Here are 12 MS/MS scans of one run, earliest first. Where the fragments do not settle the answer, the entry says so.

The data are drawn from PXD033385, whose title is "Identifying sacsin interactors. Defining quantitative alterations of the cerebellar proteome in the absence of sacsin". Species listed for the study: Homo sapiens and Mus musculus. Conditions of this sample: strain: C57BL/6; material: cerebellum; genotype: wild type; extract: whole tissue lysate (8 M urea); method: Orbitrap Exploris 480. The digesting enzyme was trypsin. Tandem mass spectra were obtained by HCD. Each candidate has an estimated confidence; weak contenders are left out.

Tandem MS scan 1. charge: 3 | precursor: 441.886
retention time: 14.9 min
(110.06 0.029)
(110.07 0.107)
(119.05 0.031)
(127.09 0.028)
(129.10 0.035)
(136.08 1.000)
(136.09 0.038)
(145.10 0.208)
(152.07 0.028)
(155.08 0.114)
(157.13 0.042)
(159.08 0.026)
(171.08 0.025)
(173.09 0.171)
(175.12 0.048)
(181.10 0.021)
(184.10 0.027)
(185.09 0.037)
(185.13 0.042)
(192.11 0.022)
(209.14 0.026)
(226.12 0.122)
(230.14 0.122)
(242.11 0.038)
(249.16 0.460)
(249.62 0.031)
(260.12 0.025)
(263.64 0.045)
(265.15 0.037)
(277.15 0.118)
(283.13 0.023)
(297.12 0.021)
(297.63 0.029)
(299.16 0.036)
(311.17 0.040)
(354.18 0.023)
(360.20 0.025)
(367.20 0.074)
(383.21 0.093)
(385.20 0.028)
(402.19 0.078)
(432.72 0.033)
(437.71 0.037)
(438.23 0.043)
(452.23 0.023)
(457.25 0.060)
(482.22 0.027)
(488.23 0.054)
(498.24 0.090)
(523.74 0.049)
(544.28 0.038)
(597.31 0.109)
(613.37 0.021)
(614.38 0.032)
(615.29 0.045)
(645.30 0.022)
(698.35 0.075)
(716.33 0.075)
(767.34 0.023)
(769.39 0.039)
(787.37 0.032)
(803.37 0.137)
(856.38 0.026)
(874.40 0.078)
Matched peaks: no assignments
Candidates: unknown

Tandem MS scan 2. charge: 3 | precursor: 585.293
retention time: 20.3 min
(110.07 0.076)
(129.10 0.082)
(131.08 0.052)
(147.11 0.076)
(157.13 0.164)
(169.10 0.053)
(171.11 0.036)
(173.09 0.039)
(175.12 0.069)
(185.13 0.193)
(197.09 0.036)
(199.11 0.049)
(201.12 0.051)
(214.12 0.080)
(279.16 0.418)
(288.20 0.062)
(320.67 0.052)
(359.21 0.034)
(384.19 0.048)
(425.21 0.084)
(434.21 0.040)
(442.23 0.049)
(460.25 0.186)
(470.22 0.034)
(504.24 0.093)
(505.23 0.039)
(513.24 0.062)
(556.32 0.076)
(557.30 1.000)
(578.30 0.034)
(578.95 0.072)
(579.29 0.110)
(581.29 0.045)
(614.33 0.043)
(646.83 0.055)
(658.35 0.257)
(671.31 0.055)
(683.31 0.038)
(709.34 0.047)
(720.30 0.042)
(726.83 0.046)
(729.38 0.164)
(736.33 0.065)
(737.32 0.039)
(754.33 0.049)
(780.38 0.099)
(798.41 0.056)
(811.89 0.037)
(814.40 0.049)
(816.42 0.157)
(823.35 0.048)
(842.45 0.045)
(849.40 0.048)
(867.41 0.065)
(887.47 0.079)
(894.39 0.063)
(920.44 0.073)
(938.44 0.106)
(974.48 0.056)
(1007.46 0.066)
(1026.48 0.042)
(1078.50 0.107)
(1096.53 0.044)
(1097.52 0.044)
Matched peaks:
| m/z | ion |
|---|---|
| 557.30 | y_5 |
| 279.16 | y_5^2 |
| 658.35 | y_6 |
| 185.13 | b_2 |
| 460.25 | y_4 |
| 729.38 | y_7 |
| 157.13 | a_2 |
| 816.42 | y_8 |
| 579.29 | prec-H2O^3 |
| 1078.50 | b_11-H2O |
| 938.44 | b_9 |
| 780.38 | b_7 |
| 504.24 | b_10-H2O^2 |
| 425.21 | b_8-H2O^2 |
| 887.47 | y_9 |
| 110.07 | immonium H |
| 920.44 | b_9-H2O |
| 1007.46 | b_10-H2O |
| 867.41 | b_8 |
| 513.24 | b_10^2 |
| 798.41 | y_8-H2O |
| 974.48 | y_10 |
| 646.83 | y_13-H2O^2 |
| 320.67 | y_6-H2O^2 |
| 442.23 | y_4-H2O |
| 199.11 | int(TP) |
| 849.40 | b_8-H2O |
| 709.34 | b_6 |
| 726.83 | y_14-H2O^2 |
| 581.29 | b_5 |
| 1096.53 | b_11 |
| 434.21 | b_8^2 |
| 173.09 | int(AT) |
| 811.89 | y_16-H2O^2 |
| 171.11 | int(AV) |
| 359.21 | y_3 |
| 578.30 | y_12-H2O^2 |
Candidates:
1. LAVC(cam)HQASASATPTSRP, probability 0.99
Molecular formula: C72H120N24O25S; Explained intensity: 75%; Protein match: Mitochondrial glutamate carrier 2 (Slc25a18, Q9DB41); Position in protein: 141-157; Termini: one end was not made by the enzyme

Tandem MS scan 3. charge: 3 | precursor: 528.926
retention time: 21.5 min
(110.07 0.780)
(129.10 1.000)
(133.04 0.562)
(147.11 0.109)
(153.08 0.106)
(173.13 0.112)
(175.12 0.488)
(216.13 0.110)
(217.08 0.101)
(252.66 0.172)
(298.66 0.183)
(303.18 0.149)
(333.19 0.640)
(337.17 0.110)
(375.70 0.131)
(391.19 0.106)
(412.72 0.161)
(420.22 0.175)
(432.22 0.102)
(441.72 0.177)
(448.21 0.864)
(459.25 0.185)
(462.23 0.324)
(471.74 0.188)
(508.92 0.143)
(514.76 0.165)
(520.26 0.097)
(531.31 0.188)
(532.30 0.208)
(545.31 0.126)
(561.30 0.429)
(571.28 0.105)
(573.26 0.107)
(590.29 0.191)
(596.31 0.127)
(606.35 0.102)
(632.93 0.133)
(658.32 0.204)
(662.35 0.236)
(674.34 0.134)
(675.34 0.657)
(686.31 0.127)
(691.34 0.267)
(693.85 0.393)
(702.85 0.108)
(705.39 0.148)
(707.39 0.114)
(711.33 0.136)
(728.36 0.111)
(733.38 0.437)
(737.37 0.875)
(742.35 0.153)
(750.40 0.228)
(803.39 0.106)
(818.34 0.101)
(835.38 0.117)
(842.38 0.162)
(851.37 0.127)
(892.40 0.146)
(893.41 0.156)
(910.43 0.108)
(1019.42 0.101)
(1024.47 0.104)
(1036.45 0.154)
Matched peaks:
| m/z | ion |
|---|---|
| 448.21 | y_4 |
| 110.07 | immonium H |
| 675.34 | y_6 |
| 333.19 | y_3 |
| 133.04 | immonium C(cam) |
| 175.12 | y_1 |
| 733.38 | b_7-NH3 |
| 561.30 | y_5 |
| 693.85 | y_13-H2O^2 |
| 750.40 | b_7 |
| 532.30 | b_4-NH3 |
| 658.32 | y_6-NH3 |
| 893.41 | b_8-NH3 |
| 1036.45 | y_10 |
| 892.40 | y_8 |
| 375.70 | b_7^2 |
| 835.38 | y_7 |
| 337.17 | b_2 |
| 910.43 | b_8 |
| 702.85 | y_13^2 |
| 153.08 | a_1 |
| 1024.47 | b_9 |
| 606.35 | b_5 |
| 818.34 | y_7-NH3 |
| 1019.42 | y_10-NH3 |
Candidates:
1. (carb)-HRVIGSGC(cam)NLDSAR, probability 0.85
2. another sequence or form, probability 0.15
Molecular formula: C62H105N25O22S; Explained intensity: 50%

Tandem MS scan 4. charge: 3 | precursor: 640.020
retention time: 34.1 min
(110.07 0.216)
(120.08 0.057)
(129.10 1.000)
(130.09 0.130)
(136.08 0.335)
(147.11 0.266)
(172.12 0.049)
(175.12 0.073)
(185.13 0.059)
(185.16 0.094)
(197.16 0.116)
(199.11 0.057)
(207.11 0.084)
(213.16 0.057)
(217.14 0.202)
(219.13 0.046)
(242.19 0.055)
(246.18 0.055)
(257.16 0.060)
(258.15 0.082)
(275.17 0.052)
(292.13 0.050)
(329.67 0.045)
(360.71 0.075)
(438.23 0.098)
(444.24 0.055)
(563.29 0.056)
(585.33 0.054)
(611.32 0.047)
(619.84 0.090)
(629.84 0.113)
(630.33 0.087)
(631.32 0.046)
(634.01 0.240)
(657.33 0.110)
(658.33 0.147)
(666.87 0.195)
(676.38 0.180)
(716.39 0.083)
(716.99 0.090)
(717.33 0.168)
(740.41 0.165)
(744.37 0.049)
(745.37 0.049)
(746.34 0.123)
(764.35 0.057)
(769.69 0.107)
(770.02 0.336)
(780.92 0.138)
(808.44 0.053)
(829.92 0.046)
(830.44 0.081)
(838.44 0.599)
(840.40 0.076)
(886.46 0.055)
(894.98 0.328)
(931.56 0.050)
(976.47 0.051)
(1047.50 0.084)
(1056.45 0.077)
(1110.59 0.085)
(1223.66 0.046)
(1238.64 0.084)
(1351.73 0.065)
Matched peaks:
| m/z | ion |
|---|---|
| 129.10 | y_1-H2O |
| 838.44 | y_14^2 |
| 136.08 | immonium Y |
| 894.98 | y_15^2 |
| 147.11 | y_1 |
| 634.01 | prec-NH3^3 |
| 666.87 | y_11^2 |
| 676.38 | b_12^2 |
| 740.41 | b_13^2 |
| 780.92 | y_13^2 |
| 130.09 | y_1-NH3 |
| 438.23 | y_3 |
| 619.84 | b_11^2 |
| 258.15 | y_2-NH3 |
| 257.16 | y_2-H2O |
| 886.46 | y_15-NH3^2 |
| 242.19 | b_2 |
| 585.33 | b_5 |
| 275.17 | y_2 |
| 292.13 | int(QY) |
| 611.32 | b_11-NH3^2 |
| 829.92 | y_14-NH3^2 |
Candidates:
1. KIDEVPSRAELIQYQK at M+1, probability 0.99
Molecular formula: C85H141N23O27; Explained intensity: 53%

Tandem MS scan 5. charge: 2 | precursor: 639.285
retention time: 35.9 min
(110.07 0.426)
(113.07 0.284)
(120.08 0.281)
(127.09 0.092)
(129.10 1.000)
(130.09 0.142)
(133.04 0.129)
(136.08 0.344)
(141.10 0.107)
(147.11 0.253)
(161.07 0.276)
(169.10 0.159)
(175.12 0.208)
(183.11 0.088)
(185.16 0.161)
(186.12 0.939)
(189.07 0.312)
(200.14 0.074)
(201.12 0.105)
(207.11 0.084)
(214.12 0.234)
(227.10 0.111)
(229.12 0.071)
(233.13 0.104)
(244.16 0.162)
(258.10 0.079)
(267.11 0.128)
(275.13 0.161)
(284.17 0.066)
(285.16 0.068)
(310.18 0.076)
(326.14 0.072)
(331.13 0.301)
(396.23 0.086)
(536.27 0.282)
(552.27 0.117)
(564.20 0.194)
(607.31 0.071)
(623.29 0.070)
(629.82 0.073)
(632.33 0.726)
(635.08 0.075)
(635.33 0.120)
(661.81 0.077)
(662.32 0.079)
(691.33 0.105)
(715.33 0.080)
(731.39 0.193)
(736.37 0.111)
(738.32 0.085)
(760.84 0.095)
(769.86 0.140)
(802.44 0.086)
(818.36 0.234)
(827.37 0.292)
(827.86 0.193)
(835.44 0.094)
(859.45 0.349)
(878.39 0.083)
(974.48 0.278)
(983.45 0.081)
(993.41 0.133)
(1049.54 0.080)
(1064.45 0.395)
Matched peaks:
| m/z | ion |
|---|---|
| 129.10 | y_1-H2O |
| 186.12 | a_2 |
| 1064.45 | y_8 |
| 136.08 | immonium Y |
| 147.11 | y_1 |
| 214.12 | b_2 |
| 130.09 | y_1-NH3 |
| 993.41 | y_7 |
| 552.27 | y_4 |
| 878.39 | y_6 |
| 715.33 | y_5 |
| 310.18 | y_2 |
| 285.16 | b_3 |
Candidates:
1. NVADYYP(ox)EYK, probability 0.70
2. another sequence or form, probability 0.30

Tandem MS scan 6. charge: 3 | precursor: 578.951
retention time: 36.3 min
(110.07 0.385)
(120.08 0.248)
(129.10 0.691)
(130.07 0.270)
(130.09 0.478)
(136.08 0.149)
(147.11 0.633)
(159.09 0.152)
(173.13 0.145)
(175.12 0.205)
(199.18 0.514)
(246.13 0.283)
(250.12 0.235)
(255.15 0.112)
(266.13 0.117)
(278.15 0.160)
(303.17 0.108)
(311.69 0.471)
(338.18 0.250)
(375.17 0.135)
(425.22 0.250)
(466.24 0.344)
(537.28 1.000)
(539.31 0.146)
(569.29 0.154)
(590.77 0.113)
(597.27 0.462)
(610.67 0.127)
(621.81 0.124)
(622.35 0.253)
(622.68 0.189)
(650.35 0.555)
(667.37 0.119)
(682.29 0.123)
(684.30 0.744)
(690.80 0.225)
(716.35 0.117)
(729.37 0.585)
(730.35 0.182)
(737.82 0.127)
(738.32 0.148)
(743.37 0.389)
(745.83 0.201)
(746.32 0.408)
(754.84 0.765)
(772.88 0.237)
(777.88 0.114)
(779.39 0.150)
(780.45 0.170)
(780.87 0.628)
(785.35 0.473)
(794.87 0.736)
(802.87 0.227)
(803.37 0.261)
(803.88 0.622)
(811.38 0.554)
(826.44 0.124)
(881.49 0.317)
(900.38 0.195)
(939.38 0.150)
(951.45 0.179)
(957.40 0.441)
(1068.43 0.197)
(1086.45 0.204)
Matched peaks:
| m/z | ion |
|---|---|
| 754.84 | y_12^2 |
| 794.87 | b_13^2 |
| 129.10 | y_1-H2O |
| 147.11 | y_1 |
| 811.38 | y_13^2 |
| 199.18 | a_2 |
| 130.09 | y_1-NH3 |
| 746.32 | y_12-NH3^2 |
| 743.37 | b_12^2 |
| 803.37 | y_13-NH3^2+i |
| 250.12 | y_2 |
| 802.87 | y_13-NH3^2 |
| 745.83 | y_12-H2O^2 |
| 159.09 | immonium W |
| 826.44 | b_7 |
| 621.81 | b_10^2 |
| 682.29 | y_11-NH3^2 |
| 590.77 | y_9^2 |
Candidates:
1. LLQAERDRMEGWCK, probability 0.99
Molecular formula: C73H119N23O22S2; Explained intensity: 34%; Protein match: Disks large-associated protein 1 (Dlgap1, Q9D415); Position in protein: 814-827

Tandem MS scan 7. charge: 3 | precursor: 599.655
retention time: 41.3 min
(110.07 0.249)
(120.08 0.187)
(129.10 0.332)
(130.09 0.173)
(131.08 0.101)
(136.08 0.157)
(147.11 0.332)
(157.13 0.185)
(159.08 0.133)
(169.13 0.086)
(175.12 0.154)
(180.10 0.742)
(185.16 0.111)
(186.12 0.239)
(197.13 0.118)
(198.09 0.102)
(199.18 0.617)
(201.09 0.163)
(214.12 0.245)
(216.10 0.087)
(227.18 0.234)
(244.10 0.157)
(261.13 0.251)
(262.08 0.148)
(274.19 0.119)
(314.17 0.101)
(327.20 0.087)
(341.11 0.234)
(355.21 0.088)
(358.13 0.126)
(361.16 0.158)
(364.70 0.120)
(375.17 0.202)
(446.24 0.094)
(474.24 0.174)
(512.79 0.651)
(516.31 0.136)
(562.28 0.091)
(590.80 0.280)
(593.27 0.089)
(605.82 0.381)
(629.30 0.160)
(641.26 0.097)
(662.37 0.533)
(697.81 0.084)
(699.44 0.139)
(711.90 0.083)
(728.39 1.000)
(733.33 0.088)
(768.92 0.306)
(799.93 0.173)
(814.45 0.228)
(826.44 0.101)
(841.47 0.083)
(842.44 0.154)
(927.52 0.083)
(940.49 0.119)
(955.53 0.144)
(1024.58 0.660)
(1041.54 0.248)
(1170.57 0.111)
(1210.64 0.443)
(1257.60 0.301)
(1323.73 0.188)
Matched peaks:
| m/z | ion |
|---|---|
| 199.18 | a_2 |
| 129.10 | y_1-H2O |
| 147.11 | y_1 |
| 1257.60 | y_11 |
| 110.07 | immonium H |
| 1041.54 | y_9 |
| 227.18 | b_2 |
| 130.09 | y_1-NH3 |
| 629.30 | y_11^2 |
| 940.49 | y_8 |
| 1170.57 | y_10 |
| 826.44 | y_7 |
| 314.17 | int(LEA) |
| 355.21 | y_3 |
Candidates:
1. LLEAISETNTQLEHAK, probability 0.90
Molecular formula: C77H129N21O28; Explained intensity: 23%; Protein match: A-kinase anchor protein 9 (Akap9, Q70FJ1); Position in protein: 1817-1832
Probably mixed in: IM(ox)NVIGEPIDERGPIK, 3+, precursor 599.66. Ions: b_2 261.13, b_3 375.17, b_4 474.24, y_9 1024.58, y_11 1210.64, y_12 1323.73

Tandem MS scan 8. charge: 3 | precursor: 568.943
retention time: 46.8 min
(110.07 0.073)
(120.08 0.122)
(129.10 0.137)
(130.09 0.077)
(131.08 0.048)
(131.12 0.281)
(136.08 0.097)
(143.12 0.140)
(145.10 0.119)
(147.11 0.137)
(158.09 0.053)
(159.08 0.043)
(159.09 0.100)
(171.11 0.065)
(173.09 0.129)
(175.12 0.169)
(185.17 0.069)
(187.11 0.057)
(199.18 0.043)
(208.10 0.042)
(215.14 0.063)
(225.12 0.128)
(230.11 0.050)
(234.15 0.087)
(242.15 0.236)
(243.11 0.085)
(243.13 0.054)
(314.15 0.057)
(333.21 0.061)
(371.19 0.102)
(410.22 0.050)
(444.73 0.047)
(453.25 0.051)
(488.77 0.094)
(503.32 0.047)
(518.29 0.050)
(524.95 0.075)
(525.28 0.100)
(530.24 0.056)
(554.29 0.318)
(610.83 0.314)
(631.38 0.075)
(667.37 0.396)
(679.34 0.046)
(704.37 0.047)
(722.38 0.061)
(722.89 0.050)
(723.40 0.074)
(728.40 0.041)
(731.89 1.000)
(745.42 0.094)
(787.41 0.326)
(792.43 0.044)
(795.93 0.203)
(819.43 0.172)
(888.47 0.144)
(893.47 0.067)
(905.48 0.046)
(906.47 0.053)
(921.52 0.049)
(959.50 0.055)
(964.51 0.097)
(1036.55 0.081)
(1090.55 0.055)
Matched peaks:
| m/z | ion |
|---|---|
| 554.29 | b_6 |
| 819.43 | y_7 |
| 175.12 | y_1 |
| 888.47 | y_8-H2O |
| 143.12 | a_2 |
| 120.08 | immonium F |
| 171.11 | b_2 |
| 722.38 | y_6 |
| 158.09 | y_1-NH3 |
| 906.47 | y_8 |
| 410.22 | y_7^2 |
| 444.73 | y_8-H2O^2 |
| 704.37 | y_6-H2O |
Candidates:
1. GITQGPDESPSAFLER at M+1, probability 0.60
2. GITQ(deam)GPDESPSAFLER, probability 0.15
3. another sequence or form, probability 0.25
Deamidation and a 13C precursor both add about 1 Da.

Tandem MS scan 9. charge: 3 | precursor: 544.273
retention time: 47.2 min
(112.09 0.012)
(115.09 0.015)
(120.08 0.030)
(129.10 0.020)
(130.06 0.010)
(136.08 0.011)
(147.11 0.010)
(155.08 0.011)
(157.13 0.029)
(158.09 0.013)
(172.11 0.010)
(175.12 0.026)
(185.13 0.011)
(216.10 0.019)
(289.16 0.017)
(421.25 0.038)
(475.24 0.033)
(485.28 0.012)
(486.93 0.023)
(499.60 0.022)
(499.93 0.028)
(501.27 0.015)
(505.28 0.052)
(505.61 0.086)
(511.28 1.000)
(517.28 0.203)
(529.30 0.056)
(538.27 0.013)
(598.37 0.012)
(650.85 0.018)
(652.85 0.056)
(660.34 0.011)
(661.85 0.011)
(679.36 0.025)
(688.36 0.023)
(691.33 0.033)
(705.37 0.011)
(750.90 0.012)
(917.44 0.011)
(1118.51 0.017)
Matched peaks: no assignments
Candidates: no confident match

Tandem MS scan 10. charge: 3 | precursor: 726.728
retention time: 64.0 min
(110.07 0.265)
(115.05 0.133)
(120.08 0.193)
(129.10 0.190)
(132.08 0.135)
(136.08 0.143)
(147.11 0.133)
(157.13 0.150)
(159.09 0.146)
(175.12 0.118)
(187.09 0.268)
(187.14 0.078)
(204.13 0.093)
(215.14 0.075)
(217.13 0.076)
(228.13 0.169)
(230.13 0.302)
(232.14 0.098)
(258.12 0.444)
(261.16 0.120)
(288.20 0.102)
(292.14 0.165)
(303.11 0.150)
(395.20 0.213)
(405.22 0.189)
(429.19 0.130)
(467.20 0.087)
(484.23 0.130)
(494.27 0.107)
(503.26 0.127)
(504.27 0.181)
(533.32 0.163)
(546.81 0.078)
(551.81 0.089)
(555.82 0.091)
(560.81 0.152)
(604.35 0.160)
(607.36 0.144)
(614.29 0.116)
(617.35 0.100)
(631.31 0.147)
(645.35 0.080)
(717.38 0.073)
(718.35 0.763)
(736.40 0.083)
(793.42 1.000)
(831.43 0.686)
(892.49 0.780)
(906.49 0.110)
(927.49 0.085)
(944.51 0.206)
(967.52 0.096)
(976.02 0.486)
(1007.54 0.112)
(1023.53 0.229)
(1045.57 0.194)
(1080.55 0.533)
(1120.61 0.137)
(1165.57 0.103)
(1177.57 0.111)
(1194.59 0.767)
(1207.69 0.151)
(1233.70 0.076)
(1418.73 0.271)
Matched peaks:
| m/z | ion |
|---|---|
| 718.35 | y_7 |
| 831.43 | y_8 |
| 976.02 | y_18^2 |
| 1418.73 | y_13 |
| 110.07 | immonium H |
| 944.51 | y_9 |
| 1045.57 | y_10 |
| 120.08 | immonium F |
| 129.10 | y_1-H2O |
| 405.22 | int(LPGH) |
| 228.13 | b_2 |
| 292.14 | int(PGH) |
| 533.32 | int(PGHLK) |
| 631.31 | y_6 |
| 147.11 | y_1 |
| 115.05 | b_1 |
| 503.26 | y_5 |
| 261.16 | y_3 |
| 614.29 | y_6-NH3 |
| 494.27 | b_9-NH3^2 |
| 967.52 | y_18-NH3^2 |
| 204.13 | y_2 |
| 927.49 | y_17^2 |
Candidates:
1. (carb)-ALPGHLKPFETLLSQNQGGK, probability 0.85
2. another sequence or form, probability 0.15
Molecular formula: C97H156N28O29; Explained intensity: 38%

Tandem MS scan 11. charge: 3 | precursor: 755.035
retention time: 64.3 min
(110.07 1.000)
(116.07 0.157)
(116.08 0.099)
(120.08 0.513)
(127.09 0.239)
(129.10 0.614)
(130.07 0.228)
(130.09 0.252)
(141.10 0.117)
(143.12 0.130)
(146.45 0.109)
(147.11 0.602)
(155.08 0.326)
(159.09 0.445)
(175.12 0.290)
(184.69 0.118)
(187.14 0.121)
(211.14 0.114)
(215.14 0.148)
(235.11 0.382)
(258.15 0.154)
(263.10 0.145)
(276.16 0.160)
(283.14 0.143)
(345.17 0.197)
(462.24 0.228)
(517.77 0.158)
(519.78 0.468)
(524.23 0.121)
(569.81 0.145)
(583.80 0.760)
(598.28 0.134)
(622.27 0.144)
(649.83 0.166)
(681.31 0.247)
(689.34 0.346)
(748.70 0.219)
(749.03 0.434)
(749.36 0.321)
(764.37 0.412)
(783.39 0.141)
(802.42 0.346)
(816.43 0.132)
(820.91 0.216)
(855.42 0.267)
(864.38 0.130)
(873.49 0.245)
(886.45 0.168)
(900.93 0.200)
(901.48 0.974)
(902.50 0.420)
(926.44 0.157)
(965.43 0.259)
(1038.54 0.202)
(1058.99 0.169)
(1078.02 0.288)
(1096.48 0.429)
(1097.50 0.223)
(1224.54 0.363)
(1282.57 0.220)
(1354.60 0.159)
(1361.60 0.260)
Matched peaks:
| m/z | ion |
|---|---|
| 110.07 | immonium H |
| 901.48 | b_7 |
| 583.80 | b_9^2 |
| 129.10 | y_1-H2O |
| 147.11 | y_1 |
| 120.08 | immonium F |
| 519.78 | b_8^2 |
| 159.09 | immonium W |
| 749.03 | prec-NH3^3 |
| 1096.48 | y_8 |
| 764.37 | b_12^2 |
| 1224.54 | y_9 |
| 689.34 | b_5 |
| 802.42 | b_6 |
| 1361.60 | y_10 |
| 965.43 | y_7 |
| 130.09 | y_1-NH3 |
| 681.31 | y_10^2 |
| 462.24 | y_3 |
| 748.70 | prec-H2O^3 |
| 820.91 | b_13^2 |
| 1038.54 | b_8 |
| 900.93 | b_14^2 |
| 345.17 | b_5^2 |
| 1058.99 | y_16-NH3^2 |
| 276.16 | y_2 |
| 258.15 | y_2-H2O |
| 622.27 | y_4 |
| 864.38 | y_6 |
Candidates:
1. QRFQQ(deam)LVHQMTELC(cam)WEK at M+1, probability 0.45
2. QRFQ(deam)QLVHQMTELC(cam)WEK at M+1, probability 0.35
3. Q(deam)RFQQLVHQMTELC(cam)WEK at M+1, probability 0.10

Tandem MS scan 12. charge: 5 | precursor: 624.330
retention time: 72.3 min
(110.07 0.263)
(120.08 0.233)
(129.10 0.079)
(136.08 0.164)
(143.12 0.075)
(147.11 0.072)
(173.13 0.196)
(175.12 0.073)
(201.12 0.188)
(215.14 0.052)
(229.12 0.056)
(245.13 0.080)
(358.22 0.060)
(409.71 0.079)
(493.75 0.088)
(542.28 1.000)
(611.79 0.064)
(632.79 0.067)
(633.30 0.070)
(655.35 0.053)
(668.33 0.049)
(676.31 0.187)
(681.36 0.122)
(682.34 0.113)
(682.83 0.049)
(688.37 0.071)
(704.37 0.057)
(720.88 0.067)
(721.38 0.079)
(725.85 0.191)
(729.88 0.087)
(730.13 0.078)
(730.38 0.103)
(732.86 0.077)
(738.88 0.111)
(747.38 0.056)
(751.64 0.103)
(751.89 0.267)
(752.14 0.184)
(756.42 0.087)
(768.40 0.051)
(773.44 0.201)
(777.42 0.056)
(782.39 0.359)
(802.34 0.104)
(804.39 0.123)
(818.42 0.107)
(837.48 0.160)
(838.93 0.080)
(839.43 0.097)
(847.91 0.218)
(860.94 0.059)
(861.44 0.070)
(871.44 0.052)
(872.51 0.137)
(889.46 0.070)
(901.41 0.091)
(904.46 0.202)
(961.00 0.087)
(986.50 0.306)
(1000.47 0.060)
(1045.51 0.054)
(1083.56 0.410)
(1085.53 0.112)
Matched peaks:
| m/z | ion |
|---|---|
| 542.28 | y_9^2 |
| 1083.56 | y_9 |
| 782.39 | b_14^2 |
| 986.50 | y_8 |
| 110.07 | immonium H |
| 904.46 | b_16^2 |
| 173.13 | a_2 |
| 201.12 | b_2 |
| 136.08 | immonium Y |
| 681.36 | y_5 |
| 818.42 | y_6 |
| 839.43 | b_15^2+i |
| 493.75 | y_8^2 |
| 961.00 | b_17^2 |
| 245.13 | int(LM) |
| 838.93 | b_15^2 |
| 409.71 | y_6^2 |
| 721.38 | y_12^2+i |
| 732.86 | b_13^2 |
| 175.12 | y_1 |
| 889.46 | y_7 |
| 720.88 | y_12^2 |
| 358.22 | int(LML) |
| 229.12 | int(EV) |
| 215.14 | int(TL) |
| 871.44 | y_7-H2O |
| 668.33 | b_12^2 |
Candidates:
1. ISNADERLEAVHEVLMLLPPAHYETLR at M+1, probability 0.99
Molecular formula: C138H222N38O42S; Explained intensity: 53%